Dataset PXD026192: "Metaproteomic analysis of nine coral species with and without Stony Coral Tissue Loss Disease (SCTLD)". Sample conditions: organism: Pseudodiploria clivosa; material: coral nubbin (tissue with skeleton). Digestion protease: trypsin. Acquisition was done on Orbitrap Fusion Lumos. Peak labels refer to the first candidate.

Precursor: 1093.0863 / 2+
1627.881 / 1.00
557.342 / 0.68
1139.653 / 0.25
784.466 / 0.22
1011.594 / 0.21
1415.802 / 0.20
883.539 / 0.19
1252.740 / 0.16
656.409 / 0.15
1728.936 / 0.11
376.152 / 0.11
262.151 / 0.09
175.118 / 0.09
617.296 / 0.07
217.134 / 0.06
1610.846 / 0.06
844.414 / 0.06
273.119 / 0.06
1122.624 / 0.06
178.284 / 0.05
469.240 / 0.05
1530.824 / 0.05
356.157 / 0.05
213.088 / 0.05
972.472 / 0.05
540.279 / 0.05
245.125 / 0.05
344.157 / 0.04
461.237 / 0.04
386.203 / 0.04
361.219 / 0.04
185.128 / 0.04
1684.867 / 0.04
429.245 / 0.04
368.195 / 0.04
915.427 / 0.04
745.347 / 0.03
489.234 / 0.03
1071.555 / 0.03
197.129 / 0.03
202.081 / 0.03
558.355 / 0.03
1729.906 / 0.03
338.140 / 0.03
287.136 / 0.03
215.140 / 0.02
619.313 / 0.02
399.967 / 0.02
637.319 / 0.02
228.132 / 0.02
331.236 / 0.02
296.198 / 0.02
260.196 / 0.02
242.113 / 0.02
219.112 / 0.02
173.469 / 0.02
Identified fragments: 175.118 [y1] | 262.151 [y2] | 361.219 [y3] | 557.342 [y5] | 656.409 [y6] | 784.466 [y7] | 883.539 [y8] | 1011.594 [y9] | 1139.653 [y10] | 1252.740 [y11] | 1415.802 [y12] | 1530.824 [y13] | 1627.881 [y14] | 1728.936 [y15] | 185.128 [b2] | 386.203 [b5] | 245.125 [y2-NH3] | 1122.624 [y10-NH3] | 368.195 [b5-H2O] | 540.279 [b7-H2O] | 915.427 [b10-H2O] | 197.129 [int VP] | 202.081 [int SGG] | 213.088 [int PD] | 228.132 [int QV] | 273.119 [int ASGG] | 287.136 [int GGAT] | 296.198 [int VPV] | 376.152 [int PDY] | 489.234 [int PDYL] | 617.296 [int PDYLQ] | 745.347 [int PDYLQQ]
Interpretation: LASGGATPDYLQQVQVPVVSR, probability 99%
PTMs: none
Formula: C96H157N27O31
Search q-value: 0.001
Neutral mass: 2184.158 Da
Residues whose order the peaks leave open: L1-A2, S3-G5, P17-V18